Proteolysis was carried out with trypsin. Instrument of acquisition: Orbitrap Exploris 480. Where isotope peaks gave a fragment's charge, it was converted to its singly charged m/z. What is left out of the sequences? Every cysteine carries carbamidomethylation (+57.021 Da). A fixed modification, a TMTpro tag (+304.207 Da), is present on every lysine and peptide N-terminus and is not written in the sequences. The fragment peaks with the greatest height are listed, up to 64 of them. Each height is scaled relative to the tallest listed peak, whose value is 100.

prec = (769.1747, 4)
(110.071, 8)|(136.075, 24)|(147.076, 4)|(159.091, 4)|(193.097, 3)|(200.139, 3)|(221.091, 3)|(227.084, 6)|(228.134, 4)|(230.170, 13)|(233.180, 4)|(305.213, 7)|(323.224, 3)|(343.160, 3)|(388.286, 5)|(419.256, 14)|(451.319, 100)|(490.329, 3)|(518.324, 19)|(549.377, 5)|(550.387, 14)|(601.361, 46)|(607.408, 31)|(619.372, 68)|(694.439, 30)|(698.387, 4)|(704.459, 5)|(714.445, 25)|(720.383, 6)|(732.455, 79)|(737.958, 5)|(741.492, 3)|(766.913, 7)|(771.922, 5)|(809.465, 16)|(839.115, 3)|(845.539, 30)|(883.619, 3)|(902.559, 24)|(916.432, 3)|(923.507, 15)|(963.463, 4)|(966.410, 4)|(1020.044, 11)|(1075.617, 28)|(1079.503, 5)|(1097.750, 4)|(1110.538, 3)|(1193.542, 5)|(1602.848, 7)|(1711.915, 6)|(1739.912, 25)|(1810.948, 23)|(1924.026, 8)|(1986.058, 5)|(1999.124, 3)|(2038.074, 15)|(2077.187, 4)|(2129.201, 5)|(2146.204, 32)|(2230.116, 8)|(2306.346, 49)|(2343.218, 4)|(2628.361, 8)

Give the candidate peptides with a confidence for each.
NVTIIGYGSQGHAHALNLNDSGVK (99%)

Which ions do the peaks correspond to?
* 110.071 = H immonium
* 136.075 = Y immonium
* 193.097 = internal-GY-CO
* 200.139 = internal-LN-CO
* 221.091 = internal-GY
* 228.134 = internal-LN
* 305.213 = whole tag
* 343.160 = internal-LND
* 419.256 = b1
* 451.319 = y1
* 490.329 = a2
* 518.324 = b2
* 550.387 = y2
* 601.361 = b3-H2O
* 607.408 = y3
* 619.372 = b3
* 694.439 = y4
* 704.459 = a4
* 714.445 = b4-H2O
* 732.455 = b4
* 771.922 = y12²⁺
* 809.465 = y5
* 845.539 = b5
* 902.559 = b6
* 923.507 = y6
* 1602.848 = b13
* 1711.915 = a14
* 1739.912 = b14
* 1810.948 = b15
* 1924.026 = b16
* 2038.074 = b17